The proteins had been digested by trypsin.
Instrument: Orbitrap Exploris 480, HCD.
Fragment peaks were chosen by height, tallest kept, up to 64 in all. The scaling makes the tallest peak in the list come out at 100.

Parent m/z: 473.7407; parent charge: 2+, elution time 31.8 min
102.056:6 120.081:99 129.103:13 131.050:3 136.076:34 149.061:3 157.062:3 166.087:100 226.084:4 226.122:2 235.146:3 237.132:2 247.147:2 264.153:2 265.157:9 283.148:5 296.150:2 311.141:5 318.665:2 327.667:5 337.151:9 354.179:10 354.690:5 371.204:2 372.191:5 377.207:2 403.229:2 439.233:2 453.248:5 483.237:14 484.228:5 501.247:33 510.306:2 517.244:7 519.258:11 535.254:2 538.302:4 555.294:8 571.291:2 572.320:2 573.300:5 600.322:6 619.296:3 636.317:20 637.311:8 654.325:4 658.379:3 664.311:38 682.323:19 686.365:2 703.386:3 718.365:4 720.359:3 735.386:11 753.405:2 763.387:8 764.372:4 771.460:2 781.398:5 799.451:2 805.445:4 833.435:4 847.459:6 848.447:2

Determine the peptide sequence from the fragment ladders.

The uncharged mass of the precursor at m/z 473.7407 (2+) is 945.467 Da.

From the C-terminus, the y series, with water plus one proton (19.018) as its origin:
y1 166.087: +147.069 = F
y2 265.157: +99.070 = V
y? 703.386: +438.229 = a stretch that the mass alone does not identify
Delta mass, final y ion to intact peptide (MH+): 243.09 = a gap, perhaps D + Q, or E + N, or G + W

b series, read from the N-terminus, beginning at a proton (1.007):
b? 372.191: +371.184 = a stretch that the mass alone does not identify
b? 519.258: +147.067 = F
b? 682.323: +163.065 = Y
b? 781.398: +99.075 = V
Remainder from the last b ion to MH+ minus water: 147.07 = F

Given the precursor mass, the b ion at 372.191 and the y ion at 703.386 break bonds that are 128.10 apart: K

These steps get as far as (243.09 Da)KFYVF, leaving the gaps open.

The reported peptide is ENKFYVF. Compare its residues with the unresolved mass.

EN weighs 243.086, for the gap of 243.09.
The whole peptide comes to 945.460 Da, against 945.467 measured.

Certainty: 0.98
Peak identities: {"a1": 102.056, "Imm-F": 120.081, "Imm-Y": 136.076, "y1": 166.087, "b2-H2O": 226.084, "y2-H2O": 247.147, "y2": 265.157, "int FY-CO": 283.148, "int FY": 311.141, "b3-H2O": 354.179, "b3": 372.191, "int KFY": 439.233, "b4-H2O": 501.247, "b4": 519.258, "int KFYV": 538.302, "a5": 654.325, "b5-H2O": 664.311, "b5": 682.323, "y5-NH3": 686.365, "y5": 703.386, "b6-H2O": 763.387, "b6-NH3": 764.372, "b6": 781.398}